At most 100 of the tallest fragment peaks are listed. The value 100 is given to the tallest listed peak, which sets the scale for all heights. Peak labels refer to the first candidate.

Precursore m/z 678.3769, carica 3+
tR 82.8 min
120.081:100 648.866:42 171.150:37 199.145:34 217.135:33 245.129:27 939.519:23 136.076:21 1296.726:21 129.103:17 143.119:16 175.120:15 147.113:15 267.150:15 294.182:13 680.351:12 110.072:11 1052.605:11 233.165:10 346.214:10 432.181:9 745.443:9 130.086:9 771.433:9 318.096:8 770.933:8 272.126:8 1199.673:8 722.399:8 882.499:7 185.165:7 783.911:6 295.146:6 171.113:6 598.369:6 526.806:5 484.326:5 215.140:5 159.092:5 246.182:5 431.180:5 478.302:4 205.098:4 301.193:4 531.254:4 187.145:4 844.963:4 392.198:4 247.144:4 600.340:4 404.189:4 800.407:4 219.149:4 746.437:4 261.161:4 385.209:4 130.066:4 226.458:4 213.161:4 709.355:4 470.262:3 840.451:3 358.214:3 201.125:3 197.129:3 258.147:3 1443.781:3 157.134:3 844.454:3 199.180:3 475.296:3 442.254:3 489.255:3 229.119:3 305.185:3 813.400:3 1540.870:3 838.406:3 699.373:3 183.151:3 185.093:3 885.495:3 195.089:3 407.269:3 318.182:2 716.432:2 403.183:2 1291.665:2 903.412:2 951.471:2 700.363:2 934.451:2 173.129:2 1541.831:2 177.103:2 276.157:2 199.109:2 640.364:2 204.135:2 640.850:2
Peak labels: 175.120: y1 | 484.326: y4 | 598.369: y5 | 745.443: y6 | 882.499: y7 | 939.519: y8 | 470.262: y8 2+ | 1052.605: y9 | 526.806: y9 2+ | 1199.673: y10 | 600.340: y10 2+ | 1296.726: y11 | 648.866: y11 2+ | 722.399: y12 2+ | 770.933: y13 2+ | 844.454: y14 2+ | 199.145: b2 | 346.214: b3 | 171.150: a2 | 143.119: internal-LG-CO | 171.113: internal-LG | 185.165: internal-VL-CO | 195.089: internal-GH | 197.129: internal-PV | 213.161: internal-VL | 217.135: internal-FP-CO | 219.149: internal-VF-CO | 233.165: internal-FL-CO | 245.129: internal-FP | 247.144: internal-VF | 261.161: internal-FL | 267.150: internal-FF-CO | 295.146: internal-FF | 318.182: internal-FLG | 358.214: internal-PFL | 392.198: internal-FFP | 489.255: internal-FPFP | 110.072: H immonium | 120.081: F immonium | 771.433: y13 2+ iso1 | 844.963: y14 2+ iso1
Peptide call: VVFFPFPFLGHFNPVLR
ID confidence: 0.99
PTMs: none
Formula: C105H145N23O19
Observed mass: 2032.109 Da

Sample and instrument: Protease: trypsin. The experiment used HCD for fragmentation.